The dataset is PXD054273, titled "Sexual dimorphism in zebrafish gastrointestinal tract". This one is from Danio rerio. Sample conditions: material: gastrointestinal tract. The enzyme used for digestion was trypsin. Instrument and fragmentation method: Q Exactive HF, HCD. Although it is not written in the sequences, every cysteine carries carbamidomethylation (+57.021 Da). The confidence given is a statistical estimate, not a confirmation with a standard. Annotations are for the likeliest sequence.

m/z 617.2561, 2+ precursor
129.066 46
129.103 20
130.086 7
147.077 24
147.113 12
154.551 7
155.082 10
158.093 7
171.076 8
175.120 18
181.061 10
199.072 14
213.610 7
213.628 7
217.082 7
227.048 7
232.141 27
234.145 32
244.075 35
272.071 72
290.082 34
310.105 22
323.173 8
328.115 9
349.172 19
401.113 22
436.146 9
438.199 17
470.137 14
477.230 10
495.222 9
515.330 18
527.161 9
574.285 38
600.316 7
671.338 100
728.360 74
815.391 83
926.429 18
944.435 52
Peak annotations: 147.11 = y1, 234.15 = y2, 349.17 = y3, 477.23 = y4, 574.29 = y5, 671.34 = y6, 728.36 = y7, 815.39 = y8, 944.44 = y9, 290.08 = b2, 129.10 = y1-H2O, 130.09 = y1-NH3, 926.43 = y9-H2O, 272.07 = b2-H2O, 401.11 = b3-H2O, 155.08 = internal-GP, 199.07 = internal-ES-H2O, 217.08 = internal-ES, 323.17 = internal-PPQ, 438.20 = internal-PPQD
Peptide call: ECESGPPQDSK [99%]
Theoretical neutral mass: 1232.4979 Da
Error: -0.2 ppm
Explained intensity: 69%
Backbone bonds with an ion: 9 of 10
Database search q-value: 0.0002
Source protein: Myxovirus (Influenza virus) resistance G isoform X1 (mxg, A0A8M3APM4)
Order not shown by the fragments: E1-C2